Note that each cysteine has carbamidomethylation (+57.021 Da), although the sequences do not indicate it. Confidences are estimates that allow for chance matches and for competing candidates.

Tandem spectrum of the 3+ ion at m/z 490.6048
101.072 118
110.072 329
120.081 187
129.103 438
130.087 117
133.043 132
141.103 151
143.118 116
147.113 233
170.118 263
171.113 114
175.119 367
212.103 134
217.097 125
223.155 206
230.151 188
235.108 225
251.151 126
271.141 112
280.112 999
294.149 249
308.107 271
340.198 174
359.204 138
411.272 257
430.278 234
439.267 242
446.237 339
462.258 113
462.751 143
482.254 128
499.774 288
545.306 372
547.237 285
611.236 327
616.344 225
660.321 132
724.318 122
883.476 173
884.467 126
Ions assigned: a2 = 101.072; y1 = 175.119; y3 = 359.204; y4 = 446.237; y5 = 545.306; y6 = 616.344
ID: AGLK(gg)ELQAVSPSR
Match confidence: 90%
Mods: a diglycine remnant of ubiquitin on K4 | Molecular formula: C62H108N20O21 | Theoretical neutral mass: 1468.7998 Da | Mass error: -4.9 ppm | Explained intensity: 17% | Taxon: Homo sapiens

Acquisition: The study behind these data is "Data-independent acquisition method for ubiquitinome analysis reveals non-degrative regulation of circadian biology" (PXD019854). organism=Homo sapiens. Experimental condition: strain: U2OS; material: cells; treatment: MG132 (proteasome inhibitor); dose: 10 µM; time: 4 h; medium: DMEM with 10% fetal bovine serum; extract: diGly (K-ε-GG) antibody enrichment; fraction: pool P1. The proteins were cleaved with trypsin. Data were collected with HCD fragmentation on Q Exactive.